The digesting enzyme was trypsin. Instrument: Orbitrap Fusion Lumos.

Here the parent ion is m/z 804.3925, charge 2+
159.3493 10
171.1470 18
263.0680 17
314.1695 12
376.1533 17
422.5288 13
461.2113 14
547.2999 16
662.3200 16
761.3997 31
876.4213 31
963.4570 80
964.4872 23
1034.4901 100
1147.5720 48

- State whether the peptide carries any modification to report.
  Yes, the following: oxidation on M4 and carbamidomethylation on C13.

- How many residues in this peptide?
  Residues: 14.

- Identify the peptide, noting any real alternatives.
  VVDM[Oxidation]LASDVDIVC[Carbamidomethyl]R 99%

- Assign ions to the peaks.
  1034.49 -> y9 | 963.46 -> y8 | 1147.57 -> y10 | 761.40 -> y6 | 876.42 -> y7 | 171.15 -> a2 | 263.07 -> DM[Oxidation] internal | 376.15 -> DM[Oxidation]L internal | 662.32 -> y5 | 547.30 -> y4 | 314.17 -> b3

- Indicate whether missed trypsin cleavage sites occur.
  No, none.

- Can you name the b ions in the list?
  b3.

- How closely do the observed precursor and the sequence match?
  Computed m/z 804.3920, giving +0.6 ppm error.

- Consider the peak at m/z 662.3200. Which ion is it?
  The ion observed at m/z 662.3200 is y5. It represents the last 5 residues (DIVCR), charge 1+.